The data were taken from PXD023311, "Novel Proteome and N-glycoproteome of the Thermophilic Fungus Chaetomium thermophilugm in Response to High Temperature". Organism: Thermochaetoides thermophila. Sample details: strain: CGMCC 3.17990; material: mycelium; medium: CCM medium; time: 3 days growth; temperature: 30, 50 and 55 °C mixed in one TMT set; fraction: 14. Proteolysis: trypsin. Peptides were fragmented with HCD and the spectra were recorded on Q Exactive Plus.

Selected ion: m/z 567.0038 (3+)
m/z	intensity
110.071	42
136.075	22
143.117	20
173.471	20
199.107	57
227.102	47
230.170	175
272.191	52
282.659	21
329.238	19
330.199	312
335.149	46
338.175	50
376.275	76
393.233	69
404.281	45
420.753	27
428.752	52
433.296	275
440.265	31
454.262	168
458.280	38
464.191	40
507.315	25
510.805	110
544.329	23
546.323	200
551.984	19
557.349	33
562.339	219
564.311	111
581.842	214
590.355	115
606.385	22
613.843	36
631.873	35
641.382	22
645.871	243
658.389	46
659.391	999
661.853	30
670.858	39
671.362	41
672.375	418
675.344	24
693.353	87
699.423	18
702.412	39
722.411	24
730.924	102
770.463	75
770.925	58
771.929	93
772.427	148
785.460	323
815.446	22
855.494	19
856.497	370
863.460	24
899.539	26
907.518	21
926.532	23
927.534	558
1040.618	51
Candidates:
1. [+229.1629]-VEVDLAAIPEGK[+229.1629] | 99%
Elemental formula: C71[13C]8H133N15[15N]2O23
Monoisotopic mass: 1697.9969 Da
Intensity explained: 60%
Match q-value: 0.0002
Source protein: Cytochrome b-c1 complex subunit Rieske, mitochondrial (CTHT_0036520, G0S7E0)
Location: 112-123
Organism: Chaetomium thermophilum
Observed mass: 1697.990 Da
Fragment matches: 376.275 = y1 +K[+229.1629], 433.296 = y2 +G, 562.339 = y3 +E, 659.391 = y4 +P, 330.199 = y4^2+, 329.238 = b1 +[+229.1629]-V, 458.280 = b2 +E, 557.349 = b3 +V, 672.375 = b4 +D, 785.460 = b5 +L, 856.497 = b6 +A, 927.534 = b7 +A, 1040.618 = b8 +I, 544.329 = y3-H2O, 641.382 = y4-H2O, 440.265 = b2-H2O, 899.539 = a7, 199.107 = int PE-CO, 227.102 = int PE, 230.170 = cleaved tag